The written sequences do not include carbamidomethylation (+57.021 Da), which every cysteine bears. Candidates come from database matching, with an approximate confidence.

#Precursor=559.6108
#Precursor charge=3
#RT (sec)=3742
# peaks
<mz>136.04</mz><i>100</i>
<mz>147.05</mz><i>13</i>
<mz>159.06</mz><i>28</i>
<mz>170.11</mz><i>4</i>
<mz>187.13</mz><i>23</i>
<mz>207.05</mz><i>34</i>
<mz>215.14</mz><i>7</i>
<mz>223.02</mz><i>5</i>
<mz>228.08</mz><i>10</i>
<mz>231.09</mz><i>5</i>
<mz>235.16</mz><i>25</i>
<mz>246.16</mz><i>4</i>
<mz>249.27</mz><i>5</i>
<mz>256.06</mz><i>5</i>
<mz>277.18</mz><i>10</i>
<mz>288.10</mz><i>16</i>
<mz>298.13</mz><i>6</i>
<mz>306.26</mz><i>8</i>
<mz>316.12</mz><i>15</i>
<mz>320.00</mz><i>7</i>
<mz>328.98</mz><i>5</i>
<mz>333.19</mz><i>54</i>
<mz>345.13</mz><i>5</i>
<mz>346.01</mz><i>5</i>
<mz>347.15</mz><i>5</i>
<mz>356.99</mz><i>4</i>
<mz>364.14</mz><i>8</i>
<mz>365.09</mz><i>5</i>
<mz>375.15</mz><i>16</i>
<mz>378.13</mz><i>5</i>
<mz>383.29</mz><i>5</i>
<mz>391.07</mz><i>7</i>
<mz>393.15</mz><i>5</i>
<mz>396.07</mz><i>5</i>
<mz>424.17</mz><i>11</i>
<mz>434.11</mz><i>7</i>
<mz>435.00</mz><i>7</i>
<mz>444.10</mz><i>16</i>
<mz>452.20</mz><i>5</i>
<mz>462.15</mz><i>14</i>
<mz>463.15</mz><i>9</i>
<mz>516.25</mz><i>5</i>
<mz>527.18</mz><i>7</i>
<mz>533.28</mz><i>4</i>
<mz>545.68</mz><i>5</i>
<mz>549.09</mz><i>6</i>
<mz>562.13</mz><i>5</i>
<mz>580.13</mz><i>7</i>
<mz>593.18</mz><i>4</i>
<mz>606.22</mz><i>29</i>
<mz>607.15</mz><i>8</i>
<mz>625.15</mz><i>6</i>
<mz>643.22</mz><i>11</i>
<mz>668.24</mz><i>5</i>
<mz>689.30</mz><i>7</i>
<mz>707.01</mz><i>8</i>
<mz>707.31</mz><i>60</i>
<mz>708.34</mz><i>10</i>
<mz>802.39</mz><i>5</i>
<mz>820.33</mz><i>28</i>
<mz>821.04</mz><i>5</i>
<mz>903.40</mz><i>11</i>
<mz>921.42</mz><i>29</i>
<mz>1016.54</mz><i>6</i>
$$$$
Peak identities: Imm-Y (136.04), y1+ (147.05), Imm-W (159.06), a2+ (207.05), b2+ (235.16), b3-H2O+ (288.10), y2-NH3+ (316.12), y2+ (333.19), b4-H2O+ (375.15), b4+ (393.15), y3-H2O+ (444.10), y3+ (462.15), b10-H2O++ (527.18), y5+ (606.22), y5+ isotope (607.15), b6+ (643.22), y6-H2O+ (689.30), y6+ (707.31), y6+ isotope (708.34), y7-H2O+ (802.39), y7+ (820.33), y8-H2O+ (903.40), y8+ (921.42), y9-H2O+ (1016.54)
Best hit: YAASSYLTLTGSEWK, 99%
Mods: none | Formula: C77H113N17O25 | Share of listed intensity explained: 68% | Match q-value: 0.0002 | Measured neutral mass: 1675.811 Da | Order not fixed by the main ion series: Y1-A2, A3-S4, S5-Y6, G11-S12

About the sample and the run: Proteolysis was carried out with trypsin. Fragmentation technique: HCD. Low-resolution MS/MS; allow 0.5 m/z on fragment masses.